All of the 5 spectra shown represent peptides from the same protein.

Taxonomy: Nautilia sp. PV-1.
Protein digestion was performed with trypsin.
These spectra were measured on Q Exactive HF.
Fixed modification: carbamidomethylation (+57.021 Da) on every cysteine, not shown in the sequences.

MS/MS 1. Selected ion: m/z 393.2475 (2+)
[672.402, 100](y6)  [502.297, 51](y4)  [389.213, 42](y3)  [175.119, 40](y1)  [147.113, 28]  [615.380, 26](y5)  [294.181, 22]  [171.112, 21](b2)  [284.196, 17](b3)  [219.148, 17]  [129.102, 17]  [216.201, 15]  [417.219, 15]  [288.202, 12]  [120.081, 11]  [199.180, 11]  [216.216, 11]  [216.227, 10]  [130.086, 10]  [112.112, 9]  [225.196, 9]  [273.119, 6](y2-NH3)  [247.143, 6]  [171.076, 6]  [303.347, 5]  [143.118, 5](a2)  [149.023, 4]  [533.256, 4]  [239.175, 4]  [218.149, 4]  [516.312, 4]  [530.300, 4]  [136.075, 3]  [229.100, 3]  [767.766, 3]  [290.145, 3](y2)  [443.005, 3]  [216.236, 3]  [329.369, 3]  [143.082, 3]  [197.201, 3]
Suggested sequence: IGLIVDR
Assignment confidence: high

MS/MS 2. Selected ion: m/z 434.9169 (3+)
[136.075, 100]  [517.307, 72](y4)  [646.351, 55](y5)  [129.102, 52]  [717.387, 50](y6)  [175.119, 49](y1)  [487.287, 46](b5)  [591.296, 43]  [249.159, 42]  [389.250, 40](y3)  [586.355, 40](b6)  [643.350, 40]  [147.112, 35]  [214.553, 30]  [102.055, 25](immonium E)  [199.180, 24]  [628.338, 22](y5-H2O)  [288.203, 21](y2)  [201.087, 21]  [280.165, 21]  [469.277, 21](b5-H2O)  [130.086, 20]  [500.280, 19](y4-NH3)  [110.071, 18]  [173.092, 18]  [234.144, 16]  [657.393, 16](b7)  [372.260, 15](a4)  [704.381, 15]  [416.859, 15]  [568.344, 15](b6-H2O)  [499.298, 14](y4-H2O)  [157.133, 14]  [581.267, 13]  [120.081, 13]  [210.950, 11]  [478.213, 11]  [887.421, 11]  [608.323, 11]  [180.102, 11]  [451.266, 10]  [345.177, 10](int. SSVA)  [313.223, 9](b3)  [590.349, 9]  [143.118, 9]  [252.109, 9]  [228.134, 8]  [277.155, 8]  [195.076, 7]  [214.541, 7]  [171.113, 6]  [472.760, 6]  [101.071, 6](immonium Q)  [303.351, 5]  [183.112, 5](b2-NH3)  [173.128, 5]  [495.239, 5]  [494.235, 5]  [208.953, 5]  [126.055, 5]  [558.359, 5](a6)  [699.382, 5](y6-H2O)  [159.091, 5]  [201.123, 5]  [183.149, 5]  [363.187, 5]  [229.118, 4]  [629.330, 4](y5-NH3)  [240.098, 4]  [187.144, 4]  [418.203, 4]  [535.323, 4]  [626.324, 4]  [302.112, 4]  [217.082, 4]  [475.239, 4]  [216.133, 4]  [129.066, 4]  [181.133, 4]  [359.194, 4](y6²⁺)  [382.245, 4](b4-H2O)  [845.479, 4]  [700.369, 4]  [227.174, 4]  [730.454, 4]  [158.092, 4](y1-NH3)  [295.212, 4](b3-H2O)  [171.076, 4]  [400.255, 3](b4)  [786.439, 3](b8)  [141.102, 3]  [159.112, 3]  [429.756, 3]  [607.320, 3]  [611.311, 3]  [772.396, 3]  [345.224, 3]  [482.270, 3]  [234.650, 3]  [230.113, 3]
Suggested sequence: KAISSVAEQTIR
Assignment confidence: high

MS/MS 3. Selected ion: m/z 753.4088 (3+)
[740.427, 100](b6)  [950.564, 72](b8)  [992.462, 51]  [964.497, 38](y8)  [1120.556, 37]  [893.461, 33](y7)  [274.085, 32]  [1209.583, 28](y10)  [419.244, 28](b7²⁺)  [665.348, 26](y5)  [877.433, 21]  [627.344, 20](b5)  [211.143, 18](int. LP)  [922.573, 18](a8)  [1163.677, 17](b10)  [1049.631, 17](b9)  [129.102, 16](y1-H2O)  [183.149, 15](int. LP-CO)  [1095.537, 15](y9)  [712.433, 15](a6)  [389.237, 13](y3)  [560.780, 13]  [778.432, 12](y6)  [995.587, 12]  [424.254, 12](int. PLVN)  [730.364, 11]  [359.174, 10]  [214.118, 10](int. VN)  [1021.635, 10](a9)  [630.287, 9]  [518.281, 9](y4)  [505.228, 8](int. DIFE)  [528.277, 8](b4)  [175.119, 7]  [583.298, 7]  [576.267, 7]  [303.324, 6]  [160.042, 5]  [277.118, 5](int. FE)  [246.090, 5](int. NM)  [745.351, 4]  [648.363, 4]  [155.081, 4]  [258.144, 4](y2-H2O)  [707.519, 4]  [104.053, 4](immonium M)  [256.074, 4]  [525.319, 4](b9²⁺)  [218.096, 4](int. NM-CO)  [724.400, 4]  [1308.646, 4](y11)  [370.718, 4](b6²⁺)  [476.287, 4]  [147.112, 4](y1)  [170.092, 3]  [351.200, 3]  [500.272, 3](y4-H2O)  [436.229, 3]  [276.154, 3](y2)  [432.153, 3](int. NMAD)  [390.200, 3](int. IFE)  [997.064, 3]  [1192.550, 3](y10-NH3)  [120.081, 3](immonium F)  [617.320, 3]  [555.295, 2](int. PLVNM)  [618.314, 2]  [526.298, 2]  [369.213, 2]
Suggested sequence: LREEVLPLVNMADIFEIEK
Assignment confidence: high

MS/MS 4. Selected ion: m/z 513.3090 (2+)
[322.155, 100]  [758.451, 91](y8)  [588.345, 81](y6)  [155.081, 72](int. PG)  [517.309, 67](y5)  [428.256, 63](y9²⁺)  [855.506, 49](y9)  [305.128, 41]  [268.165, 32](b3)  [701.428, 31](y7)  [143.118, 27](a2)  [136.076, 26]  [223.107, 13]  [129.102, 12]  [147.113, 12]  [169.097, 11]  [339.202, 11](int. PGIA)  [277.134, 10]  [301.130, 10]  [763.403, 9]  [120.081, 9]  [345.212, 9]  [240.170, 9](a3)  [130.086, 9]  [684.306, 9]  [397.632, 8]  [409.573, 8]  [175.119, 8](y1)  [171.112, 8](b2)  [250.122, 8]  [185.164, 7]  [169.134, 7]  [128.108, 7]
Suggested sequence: GIPGIAGATIR
Assignment confidence: high

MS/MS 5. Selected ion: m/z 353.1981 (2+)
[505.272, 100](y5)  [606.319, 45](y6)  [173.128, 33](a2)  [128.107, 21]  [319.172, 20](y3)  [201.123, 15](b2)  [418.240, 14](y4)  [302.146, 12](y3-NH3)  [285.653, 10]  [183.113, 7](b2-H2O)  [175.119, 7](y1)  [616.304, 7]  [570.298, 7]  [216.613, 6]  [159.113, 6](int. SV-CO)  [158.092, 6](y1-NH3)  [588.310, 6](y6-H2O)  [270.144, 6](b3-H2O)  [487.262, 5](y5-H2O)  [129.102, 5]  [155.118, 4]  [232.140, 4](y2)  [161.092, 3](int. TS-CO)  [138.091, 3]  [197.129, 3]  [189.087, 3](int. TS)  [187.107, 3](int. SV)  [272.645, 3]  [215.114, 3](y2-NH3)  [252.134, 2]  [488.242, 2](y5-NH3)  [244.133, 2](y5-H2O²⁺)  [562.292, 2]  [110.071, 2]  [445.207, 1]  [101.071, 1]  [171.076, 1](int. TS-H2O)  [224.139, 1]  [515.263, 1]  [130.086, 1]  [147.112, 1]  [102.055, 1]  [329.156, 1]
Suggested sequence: VTSVSGR
Assignment confidence: high

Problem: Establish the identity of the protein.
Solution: histidine kinase (NAMH_0362, B9L827, Nautilia profundicola).

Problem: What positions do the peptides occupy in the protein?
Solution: KAISSVAEQTIR (292-303), VTSVSGR (511-517), LREEVLPLVNMADIFEIEK (599-617), IGLIVDR (637-643), GIPGIAGATIR (661-671).

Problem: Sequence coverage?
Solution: 7% of the protein: 56 of 834 residues.